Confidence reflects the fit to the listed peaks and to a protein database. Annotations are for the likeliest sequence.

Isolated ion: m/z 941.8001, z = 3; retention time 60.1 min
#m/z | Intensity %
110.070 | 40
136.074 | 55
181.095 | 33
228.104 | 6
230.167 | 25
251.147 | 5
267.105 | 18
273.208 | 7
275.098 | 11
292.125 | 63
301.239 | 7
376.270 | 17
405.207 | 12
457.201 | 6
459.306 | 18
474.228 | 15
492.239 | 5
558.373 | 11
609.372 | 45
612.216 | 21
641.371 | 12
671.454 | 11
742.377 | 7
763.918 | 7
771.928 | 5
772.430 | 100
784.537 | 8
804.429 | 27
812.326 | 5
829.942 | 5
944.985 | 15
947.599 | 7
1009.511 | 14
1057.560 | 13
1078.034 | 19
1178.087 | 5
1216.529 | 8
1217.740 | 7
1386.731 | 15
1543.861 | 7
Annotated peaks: 376.270 y1 +K[TMT6plex], 641.371 y8 2+, 804.429 y11 2+ +PND, 292.125 b2 +YQ, 405.207 b3 +L, 492.239 b4 +S, 742.377 b6 +IH, 1216.529 b10, 459.306 y2-CH4SO, 558.373 y3-CH4SO, 671.454 y4-CH4SO, 784.537 y5-CH4SO, 947.599 y6-CH4SO, 1217.740 y8-CH4SO, 609.372 y8-CH4SO 2+, 1543.861 y11-CH4SO, 772.430 y11-CH4SO 2+, 275.098 b2-NH3, 474.228 b4-H2O, 110.070 imm(H), 136.074 imm(Y), 230.167 tag ion
Possible identities:
  YQLSIHETEDPNDNRYLLVM[Oxidation]K[TMT6plex]: probable
Modified residues: oxidation on M20 and a TMT 6/10/11-plex tag on K21
Elemental formula: C121[13C]4H196N31[15N]O40S
Monoisotopic mass: 2822.4112 Da
Mass error: -11.6 ppm
Share of listed intensity explained: 71%
Bond coverage: 7 of 20
From protein: Sodium/potassium-transporting ATPase subunit alpha-3 (Atp1a3, Q6PIC6)
Taxon: Mus musculus

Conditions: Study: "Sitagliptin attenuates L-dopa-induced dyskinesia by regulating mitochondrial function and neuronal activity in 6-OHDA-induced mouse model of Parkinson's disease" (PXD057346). The sample originates from Mus musculus. Experimental condition: run type: fraction series; material: striatum; mixed conditions: vehicle + L-dopa and sitagliptin + L-dopa; fraction: fraction 09. The protease here was trypsin. Acquisition details: instrument Orbitrap Exploris 240, fragmentation HCD.